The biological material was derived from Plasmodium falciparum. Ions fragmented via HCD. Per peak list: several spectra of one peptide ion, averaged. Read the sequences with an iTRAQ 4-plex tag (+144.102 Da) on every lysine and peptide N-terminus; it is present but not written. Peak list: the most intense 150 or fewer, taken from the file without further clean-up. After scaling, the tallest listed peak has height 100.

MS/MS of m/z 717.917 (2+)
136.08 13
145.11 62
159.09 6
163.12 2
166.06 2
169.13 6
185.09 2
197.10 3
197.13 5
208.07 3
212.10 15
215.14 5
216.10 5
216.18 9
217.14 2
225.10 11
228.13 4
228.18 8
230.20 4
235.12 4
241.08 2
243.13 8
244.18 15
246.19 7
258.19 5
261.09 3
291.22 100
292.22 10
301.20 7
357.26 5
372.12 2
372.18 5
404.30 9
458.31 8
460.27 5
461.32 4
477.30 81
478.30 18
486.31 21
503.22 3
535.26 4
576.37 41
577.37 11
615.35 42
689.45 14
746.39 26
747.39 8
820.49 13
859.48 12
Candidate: VLEEMIVWK
Chance of being right: 99%
Chemical formula: C62[13C]6H111N13[15N]2O16S | Explained intensity: 80% | Bonds covered: 8 of 8 | Order not fixed by the main ion series: none
Ions assigned: 145.11: intact tag, 159.09: imm(W), 215.14: internal LE-CO, 216.18: a1, 243.13: internal LE, 244.18: b1, 261.09: internal EM, 291.22: y1, 292.22: y1 M+1, 357.26: b2, 372.18: internal LEE, 458.31: a3, 460.27: y2-NH3, 477.30: y2, 478.30: y2 M+1, 486.31: b3, 503.22: internal LEEM, 576.37: y3, 577.37: y3 M+1, 615.35: b4, 689.45: y4, 746.39: b5, 747.39: b5 M+1, 820.49: y5, 859.48: b6